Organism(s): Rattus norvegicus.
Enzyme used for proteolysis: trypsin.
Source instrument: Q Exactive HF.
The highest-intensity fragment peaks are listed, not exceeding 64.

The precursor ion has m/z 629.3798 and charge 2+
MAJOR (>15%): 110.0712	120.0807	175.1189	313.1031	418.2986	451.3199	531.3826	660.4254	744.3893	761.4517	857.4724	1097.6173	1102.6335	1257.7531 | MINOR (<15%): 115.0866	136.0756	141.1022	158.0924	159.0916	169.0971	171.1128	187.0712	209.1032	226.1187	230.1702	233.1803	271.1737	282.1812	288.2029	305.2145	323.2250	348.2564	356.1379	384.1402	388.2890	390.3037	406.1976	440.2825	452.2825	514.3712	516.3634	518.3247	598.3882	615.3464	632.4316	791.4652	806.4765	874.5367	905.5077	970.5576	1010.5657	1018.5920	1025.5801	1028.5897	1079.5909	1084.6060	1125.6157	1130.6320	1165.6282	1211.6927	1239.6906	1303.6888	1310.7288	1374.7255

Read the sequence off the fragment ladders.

Precursor at m/z 629.3798 and 2+, hence neutral mass 1256.745 Da.

y fragments, read from the C-terminus, starting with one water and one proton (19.018):
y1 175.1189: +156.1011 = R
y2 288.2029: +113.0840 = L/I
y4 514.3712: +226.1683 = a gap consistent with L/I + L/I
y6 806.4765: +292.1053 = maybe E + Y; order not shown
Taking the last y ion from MH+ leaves 451.28 = F with the terminal +304.21

b ions, from the N-terminus, starting at a proton (1.007):
b1 452.2825: +451.2752 = F with the terminal +304.21
b2 615.3464: +163.0639 = Y
b3 744.3893: +129.0429 = E
b4 857.4724: +113.0831 = L/I
b5 970.5576: +113.0852 = L/I
(MH+ - H2O) less the final b ion: 269.18 = maybe L/I + R; order not shown

The matching sequence is [TMTpro]-FYELILR, which has a calculated mass of 1256.745 Da. Caveat: nothing in these steps tells L from I.

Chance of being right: 0.99
Ion assignments: 120.0807 Imm-F, 136.0756 Imm-Y, 158.0924 y1-NH3, 175.1189 y1, 271.1737 y2-NH3, 288.2029 y2, 305.2145 tag ion, 452.2825 b1, 514.3712 y4, 615.3464 b2, 744.3893 b3, 806.4765 y6, 857.4724 b4, 970.5576 b5, 1257.7531 prec